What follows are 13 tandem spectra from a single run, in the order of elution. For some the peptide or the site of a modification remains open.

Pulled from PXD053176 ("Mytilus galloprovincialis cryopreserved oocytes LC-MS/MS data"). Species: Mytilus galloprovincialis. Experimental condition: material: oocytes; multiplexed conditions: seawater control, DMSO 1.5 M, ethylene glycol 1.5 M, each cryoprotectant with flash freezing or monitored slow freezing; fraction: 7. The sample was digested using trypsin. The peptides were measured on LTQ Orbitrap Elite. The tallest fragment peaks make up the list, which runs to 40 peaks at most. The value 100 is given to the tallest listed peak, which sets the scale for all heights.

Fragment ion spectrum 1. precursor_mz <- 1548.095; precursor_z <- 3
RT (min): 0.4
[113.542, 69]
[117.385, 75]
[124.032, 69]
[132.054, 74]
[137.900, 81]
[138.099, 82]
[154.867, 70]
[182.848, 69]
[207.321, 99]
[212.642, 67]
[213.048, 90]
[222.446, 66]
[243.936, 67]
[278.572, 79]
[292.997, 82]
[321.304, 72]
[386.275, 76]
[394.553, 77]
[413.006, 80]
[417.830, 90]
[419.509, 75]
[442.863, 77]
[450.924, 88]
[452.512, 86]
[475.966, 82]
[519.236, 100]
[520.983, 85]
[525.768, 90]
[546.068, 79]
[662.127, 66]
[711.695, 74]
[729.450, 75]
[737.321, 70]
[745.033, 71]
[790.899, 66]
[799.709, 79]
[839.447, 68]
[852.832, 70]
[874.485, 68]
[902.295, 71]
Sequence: none found
Precursor neutral mass: 4641.263 Da

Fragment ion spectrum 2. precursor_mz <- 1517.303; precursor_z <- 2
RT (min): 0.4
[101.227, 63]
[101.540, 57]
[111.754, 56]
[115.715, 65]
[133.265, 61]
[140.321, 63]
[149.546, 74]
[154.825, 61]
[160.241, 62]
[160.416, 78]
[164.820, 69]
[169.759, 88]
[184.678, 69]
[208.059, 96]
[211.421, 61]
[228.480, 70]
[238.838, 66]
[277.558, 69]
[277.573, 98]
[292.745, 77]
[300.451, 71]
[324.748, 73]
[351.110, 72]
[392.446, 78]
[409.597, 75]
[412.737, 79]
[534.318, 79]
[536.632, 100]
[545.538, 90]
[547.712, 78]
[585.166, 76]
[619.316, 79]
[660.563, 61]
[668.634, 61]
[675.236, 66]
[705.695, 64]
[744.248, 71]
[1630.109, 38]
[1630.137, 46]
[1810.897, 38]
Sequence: no reliable match
Precursor neutral mass: 3032.591 Da

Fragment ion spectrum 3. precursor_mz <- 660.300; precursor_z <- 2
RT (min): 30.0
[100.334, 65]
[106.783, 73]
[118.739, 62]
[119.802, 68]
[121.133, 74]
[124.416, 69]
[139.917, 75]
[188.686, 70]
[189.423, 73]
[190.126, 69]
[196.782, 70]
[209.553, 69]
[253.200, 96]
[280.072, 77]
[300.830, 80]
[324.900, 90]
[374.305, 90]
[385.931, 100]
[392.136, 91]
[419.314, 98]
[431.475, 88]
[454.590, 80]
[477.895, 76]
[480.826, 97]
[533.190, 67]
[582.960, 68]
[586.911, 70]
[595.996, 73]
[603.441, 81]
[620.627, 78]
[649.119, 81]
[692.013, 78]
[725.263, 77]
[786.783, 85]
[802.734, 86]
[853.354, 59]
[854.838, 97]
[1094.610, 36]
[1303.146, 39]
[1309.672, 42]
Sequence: none found
Precursor neutral mass: 1318.585 Da

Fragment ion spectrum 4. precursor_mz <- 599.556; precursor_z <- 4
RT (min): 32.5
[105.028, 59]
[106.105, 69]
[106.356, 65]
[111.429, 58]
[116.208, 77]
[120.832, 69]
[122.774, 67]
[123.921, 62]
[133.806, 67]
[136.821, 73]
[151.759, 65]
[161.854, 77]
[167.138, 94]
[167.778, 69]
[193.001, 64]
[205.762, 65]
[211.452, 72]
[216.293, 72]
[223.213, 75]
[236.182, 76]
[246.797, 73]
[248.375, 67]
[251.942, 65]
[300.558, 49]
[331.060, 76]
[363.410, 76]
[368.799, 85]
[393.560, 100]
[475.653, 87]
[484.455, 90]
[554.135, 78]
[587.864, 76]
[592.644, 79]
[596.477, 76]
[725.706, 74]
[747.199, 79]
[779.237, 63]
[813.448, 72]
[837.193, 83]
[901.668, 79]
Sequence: no peptide assigned
Precursor neutral mass: 2394.195 Da

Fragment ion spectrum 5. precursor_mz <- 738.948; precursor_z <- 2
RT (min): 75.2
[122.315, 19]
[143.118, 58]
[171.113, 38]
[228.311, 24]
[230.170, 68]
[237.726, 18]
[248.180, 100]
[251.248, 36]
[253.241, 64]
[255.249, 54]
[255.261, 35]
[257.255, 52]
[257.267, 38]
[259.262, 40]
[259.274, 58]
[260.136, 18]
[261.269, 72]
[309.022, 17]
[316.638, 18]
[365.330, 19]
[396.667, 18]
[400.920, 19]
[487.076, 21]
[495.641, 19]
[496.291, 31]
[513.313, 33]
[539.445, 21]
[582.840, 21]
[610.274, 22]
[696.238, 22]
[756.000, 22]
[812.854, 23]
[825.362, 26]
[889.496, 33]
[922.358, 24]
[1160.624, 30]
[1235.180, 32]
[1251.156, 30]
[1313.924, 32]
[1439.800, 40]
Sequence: unknown
Precursor neutral mass: 1475.881 Da

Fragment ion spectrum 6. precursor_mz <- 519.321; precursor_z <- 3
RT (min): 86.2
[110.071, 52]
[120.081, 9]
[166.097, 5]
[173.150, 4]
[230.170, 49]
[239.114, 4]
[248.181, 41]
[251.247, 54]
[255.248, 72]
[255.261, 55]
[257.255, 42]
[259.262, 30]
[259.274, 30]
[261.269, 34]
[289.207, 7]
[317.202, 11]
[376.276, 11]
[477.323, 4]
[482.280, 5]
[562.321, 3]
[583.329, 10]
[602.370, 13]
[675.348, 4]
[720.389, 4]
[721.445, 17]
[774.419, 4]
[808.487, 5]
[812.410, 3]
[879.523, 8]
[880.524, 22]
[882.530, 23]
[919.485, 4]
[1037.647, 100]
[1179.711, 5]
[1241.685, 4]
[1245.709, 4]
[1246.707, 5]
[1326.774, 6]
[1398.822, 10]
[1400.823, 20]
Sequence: [TMT6plex]-FGYK[TMT6plex]PEK[TMT6plex], probability 0.45; other, probability 0.55
Precursor neutral mass: 1554.941 Da
Annotated peaks: 120.081 (immonium F) | 230.170 (tag ion) | 376.276 (y1) | 602.370 (y3) | 1179.711 (y6)

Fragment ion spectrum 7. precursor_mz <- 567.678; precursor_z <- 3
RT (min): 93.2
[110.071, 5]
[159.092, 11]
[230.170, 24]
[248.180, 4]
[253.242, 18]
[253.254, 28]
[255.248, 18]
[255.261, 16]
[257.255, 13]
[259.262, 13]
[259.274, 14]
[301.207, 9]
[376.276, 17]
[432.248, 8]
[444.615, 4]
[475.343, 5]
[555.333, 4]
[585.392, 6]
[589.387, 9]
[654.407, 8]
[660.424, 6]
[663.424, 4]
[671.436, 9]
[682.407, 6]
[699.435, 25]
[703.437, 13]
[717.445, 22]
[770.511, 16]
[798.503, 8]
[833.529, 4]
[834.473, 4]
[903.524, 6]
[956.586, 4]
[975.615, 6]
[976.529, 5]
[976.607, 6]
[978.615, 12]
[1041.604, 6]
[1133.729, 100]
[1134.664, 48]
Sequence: no confident match
Precursor neutral mass: 1700.012 Da

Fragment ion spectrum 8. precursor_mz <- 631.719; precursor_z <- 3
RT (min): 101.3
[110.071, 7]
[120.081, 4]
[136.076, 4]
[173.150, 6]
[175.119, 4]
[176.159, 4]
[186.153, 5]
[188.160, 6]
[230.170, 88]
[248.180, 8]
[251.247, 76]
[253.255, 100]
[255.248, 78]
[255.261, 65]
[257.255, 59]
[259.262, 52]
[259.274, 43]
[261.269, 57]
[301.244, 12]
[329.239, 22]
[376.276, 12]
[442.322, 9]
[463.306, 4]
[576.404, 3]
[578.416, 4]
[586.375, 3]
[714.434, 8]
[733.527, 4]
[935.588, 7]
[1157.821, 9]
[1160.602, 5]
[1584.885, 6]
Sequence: [TMT6plex]-VISGQMLSDK[TMT6plex]K[TMT6plex], probability 0.90
Calculated mass: 1892.1374 Da
Precursor neutral mass: 1892.135 Da
Annotated peaks: 230.170 (tag ion) | 301.244 (a1) | 329.239 (b1) | 376.276 (y1) | 442.322 (b2) | 586.375 (b4) | 714.434 (b5) | 733.527 (y2) | 935.588 (y4) | 1160.602 (b9)

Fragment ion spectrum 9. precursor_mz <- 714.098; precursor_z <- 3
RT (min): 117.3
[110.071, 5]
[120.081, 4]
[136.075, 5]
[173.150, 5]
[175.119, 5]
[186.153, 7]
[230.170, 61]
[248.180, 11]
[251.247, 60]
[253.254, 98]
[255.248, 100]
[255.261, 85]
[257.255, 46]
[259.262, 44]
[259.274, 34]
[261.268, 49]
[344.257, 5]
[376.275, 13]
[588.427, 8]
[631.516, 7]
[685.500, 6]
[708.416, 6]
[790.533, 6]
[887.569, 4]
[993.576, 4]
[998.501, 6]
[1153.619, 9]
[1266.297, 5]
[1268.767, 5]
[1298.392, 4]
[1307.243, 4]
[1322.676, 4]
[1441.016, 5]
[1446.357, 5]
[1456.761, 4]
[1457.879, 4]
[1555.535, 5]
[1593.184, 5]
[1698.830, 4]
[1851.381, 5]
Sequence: unassigned
Precursor neutral mass: 2139.272 Da

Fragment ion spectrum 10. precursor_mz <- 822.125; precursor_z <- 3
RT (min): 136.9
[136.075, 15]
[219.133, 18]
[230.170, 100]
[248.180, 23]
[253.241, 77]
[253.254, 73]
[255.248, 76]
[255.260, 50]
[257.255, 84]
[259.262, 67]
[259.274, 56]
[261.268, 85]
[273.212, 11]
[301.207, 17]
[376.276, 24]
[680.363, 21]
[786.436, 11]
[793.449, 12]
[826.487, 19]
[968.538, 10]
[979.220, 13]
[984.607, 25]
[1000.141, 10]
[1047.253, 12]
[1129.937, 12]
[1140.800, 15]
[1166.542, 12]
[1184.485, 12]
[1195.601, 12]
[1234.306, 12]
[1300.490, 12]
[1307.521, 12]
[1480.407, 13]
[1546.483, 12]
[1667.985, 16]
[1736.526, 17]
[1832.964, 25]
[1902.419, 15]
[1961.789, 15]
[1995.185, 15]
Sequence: [TMT6plex]-AMFTITTAEIGDPQNLRK[TMT6plex], probability 0.85; other, probability 0.15
Calculated mass: 2463.3561 Da
Precursor neutral mass: 2463.353 Da
Annotated peaks: 230.170 (tag ion) | 273.212 (a1) | 301.207 (b1) | 376.276 (y1) | 680.363 (b4) | 793.449 (b5) | 984.607 (y6)

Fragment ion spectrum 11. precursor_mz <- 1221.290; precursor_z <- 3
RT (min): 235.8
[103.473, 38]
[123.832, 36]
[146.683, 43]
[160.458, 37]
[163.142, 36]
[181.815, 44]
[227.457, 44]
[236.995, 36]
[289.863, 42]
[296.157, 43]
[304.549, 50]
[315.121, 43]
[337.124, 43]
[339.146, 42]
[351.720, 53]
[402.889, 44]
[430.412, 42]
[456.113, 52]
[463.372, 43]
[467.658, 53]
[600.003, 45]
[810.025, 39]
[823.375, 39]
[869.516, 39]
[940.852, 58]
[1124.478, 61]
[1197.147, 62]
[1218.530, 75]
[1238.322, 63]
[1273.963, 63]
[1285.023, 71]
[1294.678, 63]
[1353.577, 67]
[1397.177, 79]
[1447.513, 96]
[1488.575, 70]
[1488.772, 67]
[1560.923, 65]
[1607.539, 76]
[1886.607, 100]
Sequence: none found
Precursor neutral mass: 3660.848 Da

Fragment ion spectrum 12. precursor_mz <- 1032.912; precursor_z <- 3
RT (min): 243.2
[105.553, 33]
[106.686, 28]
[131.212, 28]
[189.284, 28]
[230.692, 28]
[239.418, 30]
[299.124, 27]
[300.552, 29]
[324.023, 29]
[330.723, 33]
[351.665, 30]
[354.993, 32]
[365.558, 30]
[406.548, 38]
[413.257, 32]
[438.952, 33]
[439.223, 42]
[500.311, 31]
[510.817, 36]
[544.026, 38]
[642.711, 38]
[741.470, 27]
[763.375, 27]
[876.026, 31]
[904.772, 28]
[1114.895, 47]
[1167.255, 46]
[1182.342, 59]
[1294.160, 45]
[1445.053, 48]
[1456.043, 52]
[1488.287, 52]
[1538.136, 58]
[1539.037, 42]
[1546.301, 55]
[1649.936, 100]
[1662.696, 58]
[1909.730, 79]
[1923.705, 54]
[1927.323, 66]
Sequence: none found
Precursor neutral mass: 3095.714 Da

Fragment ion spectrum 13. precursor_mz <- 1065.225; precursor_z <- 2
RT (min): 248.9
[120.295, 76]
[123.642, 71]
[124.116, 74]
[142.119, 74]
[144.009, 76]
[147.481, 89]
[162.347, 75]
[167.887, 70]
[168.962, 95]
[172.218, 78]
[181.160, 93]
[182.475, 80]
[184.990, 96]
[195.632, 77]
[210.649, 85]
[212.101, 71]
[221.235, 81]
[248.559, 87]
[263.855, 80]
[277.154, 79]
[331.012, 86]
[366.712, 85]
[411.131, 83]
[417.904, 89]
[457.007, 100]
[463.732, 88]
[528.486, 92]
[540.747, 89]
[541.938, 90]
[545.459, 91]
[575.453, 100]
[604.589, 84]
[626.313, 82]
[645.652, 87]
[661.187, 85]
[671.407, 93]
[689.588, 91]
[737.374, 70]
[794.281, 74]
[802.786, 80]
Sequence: no peptide assigned
Precursor neutral mass: 2128.435 Da